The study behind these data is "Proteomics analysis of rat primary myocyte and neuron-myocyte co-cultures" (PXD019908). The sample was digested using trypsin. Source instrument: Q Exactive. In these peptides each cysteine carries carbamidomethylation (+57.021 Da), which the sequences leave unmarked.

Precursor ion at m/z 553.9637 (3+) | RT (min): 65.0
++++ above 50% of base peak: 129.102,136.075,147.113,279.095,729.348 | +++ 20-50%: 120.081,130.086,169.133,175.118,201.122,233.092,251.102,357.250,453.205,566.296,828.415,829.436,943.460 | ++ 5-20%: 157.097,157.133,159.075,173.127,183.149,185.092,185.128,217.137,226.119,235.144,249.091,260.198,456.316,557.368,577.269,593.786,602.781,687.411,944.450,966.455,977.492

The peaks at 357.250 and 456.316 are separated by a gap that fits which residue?
The two peaks differ by 99.066; this matches valine (V), residue mass 99.068.

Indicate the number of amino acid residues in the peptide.
The peptide is 14 residues long.

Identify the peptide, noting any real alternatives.
KTM[Oxidation]EALEFHTVPLK (prob. 99%)

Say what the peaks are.
Imm-F 120.081; y1-H2O 129.102; y1-NH3 130.086; y1 147.113; y2 260.198; y3 357.250; y4 456.316; y5 557.368; b5 577.269; b10-H2O++ 593.786; b10++ 602.781; b8 966.455

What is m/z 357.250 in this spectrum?
The signal at m/z 357.250 is annotated y3: the last 3 residues (PLK), charge 1+.

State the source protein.
Galectin-3-binding protein (Lgals3bp, O70513), residues 376 to 389.

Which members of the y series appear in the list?
y1, y2, y3, y4 and y5.